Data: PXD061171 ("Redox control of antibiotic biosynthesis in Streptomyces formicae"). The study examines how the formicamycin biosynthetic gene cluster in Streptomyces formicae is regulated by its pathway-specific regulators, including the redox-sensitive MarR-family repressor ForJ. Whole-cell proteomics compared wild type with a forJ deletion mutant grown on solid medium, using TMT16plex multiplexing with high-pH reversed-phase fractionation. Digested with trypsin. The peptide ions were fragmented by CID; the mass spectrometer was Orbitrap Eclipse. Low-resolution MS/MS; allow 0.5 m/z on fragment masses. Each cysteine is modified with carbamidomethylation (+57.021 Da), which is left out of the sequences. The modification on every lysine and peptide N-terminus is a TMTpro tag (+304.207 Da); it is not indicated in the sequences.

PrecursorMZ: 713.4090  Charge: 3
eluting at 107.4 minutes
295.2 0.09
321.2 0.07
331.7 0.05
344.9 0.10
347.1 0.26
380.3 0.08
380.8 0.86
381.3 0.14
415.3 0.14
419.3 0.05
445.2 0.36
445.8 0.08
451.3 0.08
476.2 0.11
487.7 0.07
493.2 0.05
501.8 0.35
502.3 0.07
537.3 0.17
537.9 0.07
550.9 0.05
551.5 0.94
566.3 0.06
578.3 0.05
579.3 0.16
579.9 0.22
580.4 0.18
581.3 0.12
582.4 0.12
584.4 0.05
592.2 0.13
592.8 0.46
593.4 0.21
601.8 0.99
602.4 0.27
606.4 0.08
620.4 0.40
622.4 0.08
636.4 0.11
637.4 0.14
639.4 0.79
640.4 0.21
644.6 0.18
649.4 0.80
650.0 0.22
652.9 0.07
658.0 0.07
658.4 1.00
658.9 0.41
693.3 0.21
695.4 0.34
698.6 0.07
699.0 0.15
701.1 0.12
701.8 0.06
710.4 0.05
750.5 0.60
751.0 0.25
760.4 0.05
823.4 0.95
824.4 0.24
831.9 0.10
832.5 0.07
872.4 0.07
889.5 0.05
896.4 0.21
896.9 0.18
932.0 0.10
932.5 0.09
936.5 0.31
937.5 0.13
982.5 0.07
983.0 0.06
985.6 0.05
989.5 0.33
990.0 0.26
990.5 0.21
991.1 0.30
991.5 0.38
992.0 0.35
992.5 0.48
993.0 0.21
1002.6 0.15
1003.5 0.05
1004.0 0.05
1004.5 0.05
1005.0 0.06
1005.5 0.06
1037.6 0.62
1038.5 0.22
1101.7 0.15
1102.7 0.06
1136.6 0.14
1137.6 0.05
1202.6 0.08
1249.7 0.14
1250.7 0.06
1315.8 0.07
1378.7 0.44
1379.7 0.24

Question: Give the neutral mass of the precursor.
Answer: That works out to 2137.205 Da: (m/z − 1.00728) × 3.

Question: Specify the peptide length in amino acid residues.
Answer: 16 residues long.

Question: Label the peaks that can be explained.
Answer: 658.4: b9^2, 601.8: b8^2, 823.4: y7, 551.5: b7^2, 380.8: b4^2, 649.4: b9-H2O^2, 639.4: y5, 1037.6: y9, 750.5: b11^2, 592.8: b8-H2O^2, 1378.7: y12, 445.2: b5^2, 501.8: b6^2, 936.5: y8, 347.1: y3, 1379.7: y12+i, 824.4: y7+i, 1038.5: y9+i, 640.4: y5+i, 896.4: b13^2, 693.3: y6-NH3, 1101.7: b7, 1002.6: b6, 1136.6: y10, 1249.7: y11, 937.5: y8+i, 476.2: y4, 932.0: b14^2, 831.9: b12^2, 1202.6: b8, 872.4: b5-NH3, 982.5: b15^2, 1315.8: b9, 1250.7: y11+i, 1102.7: b7+i, 889.5: b5, 1003.5: b6+i, 985.6: b6-NH3, 760.4: b4, 1137.6: y10+i, 710.4: y6

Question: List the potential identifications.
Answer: RLADELVTLLAYEATR (0.99)

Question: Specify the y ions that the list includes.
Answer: y3, y4, y5, y6, y7, y8, y9, y10, y11 and y12.

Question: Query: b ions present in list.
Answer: b4, b5, b6, b7, b8, b9, b11, b12, b13, b14 and b15.

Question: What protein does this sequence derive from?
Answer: Uracil phosphoribosyltransferase (upp, A0ABY3WU00), residues 30 to 45.